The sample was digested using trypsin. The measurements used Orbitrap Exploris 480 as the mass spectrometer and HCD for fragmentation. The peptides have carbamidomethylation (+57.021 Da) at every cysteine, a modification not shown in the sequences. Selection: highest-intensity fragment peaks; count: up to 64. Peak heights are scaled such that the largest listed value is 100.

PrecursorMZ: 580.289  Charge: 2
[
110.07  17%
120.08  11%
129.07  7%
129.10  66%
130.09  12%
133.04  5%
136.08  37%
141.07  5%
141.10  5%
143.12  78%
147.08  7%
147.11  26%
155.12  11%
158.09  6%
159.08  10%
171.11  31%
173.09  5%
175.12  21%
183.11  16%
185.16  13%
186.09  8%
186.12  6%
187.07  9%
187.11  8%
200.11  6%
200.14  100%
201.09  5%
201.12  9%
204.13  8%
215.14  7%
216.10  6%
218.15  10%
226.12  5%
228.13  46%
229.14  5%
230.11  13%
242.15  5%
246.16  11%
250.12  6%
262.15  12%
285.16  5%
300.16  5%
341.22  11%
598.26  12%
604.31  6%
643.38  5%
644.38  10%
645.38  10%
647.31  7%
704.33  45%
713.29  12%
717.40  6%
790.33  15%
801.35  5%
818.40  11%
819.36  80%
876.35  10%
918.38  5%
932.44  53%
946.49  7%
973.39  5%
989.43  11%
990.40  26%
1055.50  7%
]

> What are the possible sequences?
NLIDGGSQEAR (prob. 99%)

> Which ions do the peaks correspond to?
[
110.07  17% [unknown]
120.08  11% [unknown]
129.07  7% [unknown]
129.10  66% [unknown]
130.09  12% [unknown]
133.04  5% [unknown]
136.08  37% [unknown]
141.07  5% [unknown]
141.10  5% [unknown]
143.12  78% [unknown]
147.08  7% [unknown]
147.11  26% [unknown]
155.12  11% [unknown]
158.09  6% [y1-NH3]
159.08  10% [unknown]
171.11  31% [unknown]
173.09  5% [unknown]
175.12  21% [y1]
183.11  16% [unknown]
185.16  13% [unknown]
186.09  8% [unknown]
186.12  6% [unknown]
187.07  9% [unknown]
187.11  8% [unknown]
200.11  6% [unknown]
200.14  100% [a2]
201.09  5% [unknown]
201.12  9% [unknown]
204.13  8% [unknown]
215.14  7% [unknown]
216.10  6% [unknown]
218.15  10% [unknown]
226.12  5% [unknown]
228.13  46% [b2]
229.14  5% [unknown]
230.11  13% [unknown]
242.15  5% [unknown]
246.16  11% [y2]
250.12  6% [unknown]
262.15  12% [unknown]
285.16  5% [unknown]
300.16  5% [unknown]
341.22  11% [b3]
598.26  12% [unknown]
604.31  6% [unknown]
643.38  5% [unknown]
644.38  10% [unknown]
645.38  10% [unknown]
647.31  7% [y6]
704.33  45% [y7]
713.29  12% [unknown]
717.40  6% [unknown]
790.33  15% [unknown]
801.35  5% [y8-H2O]
818.40  11% [unknown]
819.36  80% [y8]
876.35  10% [unknown]
918.38  5% [unknown]
932.44  53% [y9]
946.49  7% [unknown]
973.39  5% [unknown]
989.43  11% [unknown]
990.40  26% [unknown]
1055.50  7% [unknown]
]